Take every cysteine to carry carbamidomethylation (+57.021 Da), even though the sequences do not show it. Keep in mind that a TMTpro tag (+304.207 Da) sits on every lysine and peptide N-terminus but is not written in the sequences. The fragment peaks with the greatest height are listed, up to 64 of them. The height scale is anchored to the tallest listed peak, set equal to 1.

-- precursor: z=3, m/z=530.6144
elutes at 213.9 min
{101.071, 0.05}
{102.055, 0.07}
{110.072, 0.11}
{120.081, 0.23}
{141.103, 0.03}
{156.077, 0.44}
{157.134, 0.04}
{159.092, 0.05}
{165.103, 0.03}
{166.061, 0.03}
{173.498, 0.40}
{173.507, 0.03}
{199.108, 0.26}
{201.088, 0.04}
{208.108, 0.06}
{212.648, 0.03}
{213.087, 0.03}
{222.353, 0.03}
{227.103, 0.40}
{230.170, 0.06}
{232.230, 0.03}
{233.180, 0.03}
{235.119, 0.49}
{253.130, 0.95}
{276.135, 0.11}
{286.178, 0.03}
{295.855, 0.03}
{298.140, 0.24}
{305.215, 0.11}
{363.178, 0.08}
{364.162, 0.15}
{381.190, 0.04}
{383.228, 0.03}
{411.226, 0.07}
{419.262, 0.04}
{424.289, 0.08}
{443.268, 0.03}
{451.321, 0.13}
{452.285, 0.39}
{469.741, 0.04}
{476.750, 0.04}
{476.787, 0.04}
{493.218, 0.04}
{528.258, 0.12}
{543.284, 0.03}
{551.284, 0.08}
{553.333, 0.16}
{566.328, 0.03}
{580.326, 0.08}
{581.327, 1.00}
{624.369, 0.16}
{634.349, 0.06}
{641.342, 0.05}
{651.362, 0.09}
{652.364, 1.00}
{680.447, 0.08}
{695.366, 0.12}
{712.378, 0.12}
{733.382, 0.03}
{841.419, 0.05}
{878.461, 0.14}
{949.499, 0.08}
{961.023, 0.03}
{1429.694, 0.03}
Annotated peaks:
156.08 y1
253.13 y2
381.19 y3
528.26 y4
641.34 y5
712.38 y6
841.42 y7
469.74 y8(2+)
452.29 b1
581.33 b2
652.36 b3
878.46 b5
949.50 b6
235.12 y2-18
363.18 y3-18
364.16 y3-17
634.35 b3-18
424.29 a1
553.33 a2
624.37 a3
199.11 int PE-28
201.09 int EA
227.10 int PE
276.14 int FQ
298.14 int EAP
411.23 int PEAL
101.07 imm(Q)
102.06 imm(E)
110.07 imm(H)
120.08 imm(F)
305.22 cleaved tag
Best candidate: FEAPEALFQPH [firm]
Molecular formula: C69[13C]7H109N15[15N]2O20 | Monoisotopic mass: 1588.8210 Da | Error: +0.2 ppm | Matched intensity: 80% | Cleavages seen: 10 of 10 | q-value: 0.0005 | From protein: Actin-related protein 2 (Actr2, P61161) | Residues: 259-269 | Order not shown by the fragments: none

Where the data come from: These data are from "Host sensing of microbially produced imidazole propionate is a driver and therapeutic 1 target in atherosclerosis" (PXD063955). The analysed material came from Mus musculus. Peptides were generated by digestion with trypsin. Run on Orbitrap Fusion, fragmented with HCD.